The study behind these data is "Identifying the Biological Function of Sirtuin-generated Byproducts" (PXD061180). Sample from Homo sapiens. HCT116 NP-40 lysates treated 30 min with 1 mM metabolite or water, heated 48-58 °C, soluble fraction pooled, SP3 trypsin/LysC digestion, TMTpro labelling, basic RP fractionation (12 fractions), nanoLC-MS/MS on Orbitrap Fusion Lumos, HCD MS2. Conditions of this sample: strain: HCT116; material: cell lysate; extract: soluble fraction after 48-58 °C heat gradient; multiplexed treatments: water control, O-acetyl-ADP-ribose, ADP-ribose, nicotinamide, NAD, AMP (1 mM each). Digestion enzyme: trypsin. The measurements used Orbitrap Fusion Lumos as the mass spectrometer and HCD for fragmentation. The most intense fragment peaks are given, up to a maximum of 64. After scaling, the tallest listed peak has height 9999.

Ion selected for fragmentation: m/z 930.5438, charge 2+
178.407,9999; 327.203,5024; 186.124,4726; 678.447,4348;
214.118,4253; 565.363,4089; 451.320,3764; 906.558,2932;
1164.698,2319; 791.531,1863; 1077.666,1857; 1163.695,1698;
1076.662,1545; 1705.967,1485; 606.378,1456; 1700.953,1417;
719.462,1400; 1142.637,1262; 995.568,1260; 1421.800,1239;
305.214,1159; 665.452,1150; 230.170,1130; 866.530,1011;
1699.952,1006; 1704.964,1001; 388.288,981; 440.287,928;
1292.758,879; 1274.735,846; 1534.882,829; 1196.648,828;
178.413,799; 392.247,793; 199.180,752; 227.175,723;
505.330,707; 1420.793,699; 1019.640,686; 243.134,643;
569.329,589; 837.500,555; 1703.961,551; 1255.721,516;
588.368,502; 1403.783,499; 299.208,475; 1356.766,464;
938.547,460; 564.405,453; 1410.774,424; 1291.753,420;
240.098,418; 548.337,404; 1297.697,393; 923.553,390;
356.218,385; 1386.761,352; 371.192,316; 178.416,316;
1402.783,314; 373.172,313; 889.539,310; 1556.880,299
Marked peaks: 451.320 = y1 +K[+304.2071] | 565.363 = y2 +N | 678.447 = y3 +L | 791.531 = y4 +I | 906.558 = y5 +D | 1019.640 = y6 +I | 1076.662 = y7 +G | 1163.695 = y8 +S | 1291.753 = y9 +Q | 1420.793 = y10 +E | 214.118 = b2 +NV | 327.203 = b3 +L | 440.287 = b4 +L | 569.329 = b5 +E | 548.337 = y2-NH3 | 889.539 = y5-NH3 | 1274.735 = y9-NH3 | 1402.783 = y10-H2O | 186.124 = a2 | 299.208 = a3 | 199.180 = int(LL-CO) | 227.175 = int(LL) | 243.134 = int(LE) | 356.218 = int(LLE) | 371.192 = int(LEQ) | 373.172 = int(SGID) | 305.214 = whole tag | 1077.666 = y7 M+1 | 1164.698 = y8 M+1 | 1403.783 = y10-H2O M+1
Assignment: NVLLEQSGIDILNK[+304.2071] (confident, 99%)
PTMs: a TMTpro tag on K14 | Precursor error: +2.2 ppm | Backbone bonds with an ion: 12 of 13 | Protein match: F-actin-uncapping protein LRRC16A (CARMIL1, Q5VZK9) | Species: Homo sapiens | Precursor neutral mass: 1859.073 Da